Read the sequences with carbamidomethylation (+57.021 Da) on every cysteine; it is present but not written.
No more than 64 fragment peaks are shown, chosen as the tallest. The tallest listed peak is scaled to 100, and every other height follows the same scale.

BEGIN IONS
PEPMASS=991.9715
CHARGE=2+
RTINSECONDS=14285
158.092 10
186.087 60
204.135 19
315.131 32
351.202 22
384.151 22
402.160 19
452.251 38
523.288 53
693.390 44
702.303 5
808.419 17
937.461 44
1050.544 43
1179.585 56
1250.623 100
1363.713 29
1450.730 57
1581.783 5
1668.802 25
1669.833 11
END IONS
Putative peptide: NAESMSLAEIEN[Deamidated]GIATFGK (prob. 0.99)
Mods: deamidation on N12
Calculated monoisotopic mass: 1981.9303 Da
Source protein: Dihydrolipoyllysine-residue succinyltransferase component of 2-oxoglutarate dehydrogenase complex (sucB, Q88FB0)
Neutral mass: 1981.928 Da
Stretches of unproven order: N1-A2, G13-I14, G18-K19
Peak identities: 158.09 -> a2, 186.09 -> b2, 204.14 -> y2, 315.13 -> b3, 351.20 -> y3, 384.15 -> b4-H2O, 402.16 -> b4, 452.25 -> y4, 523.29 -> y5, 693.39 -> y7, 808.42 -> y8, 937.46 -> y9, 1050.54 -> y10, 1179.59 -> y11, 1250.62 -> y12, 1363.71 -> y13, 1450.73 -> y14, 1581.78 -> y15, 1668.80 -> y16

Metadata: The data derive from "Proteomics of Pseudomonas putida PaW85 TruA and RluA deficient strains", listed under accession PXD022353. Sample origin: Pseudomonas putida KT2440. Experimental condition: strain: PaW85 (KT2440 isogenic); material: whole cells; genotype: rluA deletion; medium: M9 glucose + casamino acids; time: mid-log phase. Cleaved with trypsin. The mass spectrometer used for acquisition was LTQ Orbitrap XL.